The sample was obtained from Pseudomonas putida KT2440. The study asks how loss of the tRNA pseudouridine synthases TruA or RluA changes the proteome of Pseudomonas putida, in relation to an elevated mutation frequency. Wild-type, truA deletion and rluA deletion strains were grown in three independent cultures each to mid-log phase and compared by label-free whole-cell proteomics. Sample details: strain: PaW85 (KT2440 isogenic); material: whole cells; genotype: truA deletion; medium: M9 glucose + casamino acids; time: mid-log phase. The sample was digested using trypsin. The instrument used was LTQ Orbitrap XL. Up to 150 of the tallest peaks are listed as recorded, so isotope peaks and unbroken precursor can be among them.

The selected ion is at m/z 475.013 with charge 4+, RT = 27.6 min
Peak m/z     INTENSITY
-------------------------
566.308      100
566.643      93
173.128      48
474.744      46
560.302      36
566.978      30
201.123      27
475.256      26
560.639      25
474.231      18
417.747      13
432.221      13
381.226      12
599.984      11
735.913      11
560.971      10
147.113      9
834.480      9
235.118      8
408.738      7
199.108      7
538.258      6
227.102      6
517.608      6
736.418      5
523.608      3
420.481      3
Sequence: VTPEKQKDHPDLKPHK, 0.90
Mods: none
Molecular formula: C84H137N25O25
Monoisotopic mass: 1896.0217 Da
Intensity explained: 67%
Protein match: Uncharacterized protein (PP_0023, Q88RV6)
Protein positions: 22-37
Organism: Pseudomonas putida
Precursor neutral mass: 1896.023 Da
Ion assignments:
| m/z | ion |
|---|---|
| 147.113 | y1 |
| 381.226 | y3 |
| 834.480 | y7 |
| 417.747 | y7(2+) |
| 735.913 | y12(2+) |
| 566.308 | y14(3+) |
| 599.984 | y15(3+) |
| 201.123 | b2 |
| 408.738 | y7-H2O(2+) |
| 173.128 | a2 |
| 199.108 | int TP |
| 227.102 | int PE |
| 235.118 | int HP |
| 566.643 | y14(3+) isotope |
| 566.978 | y14(3+) 2nd isotope |
| 736.418 | y12(2+) isotope |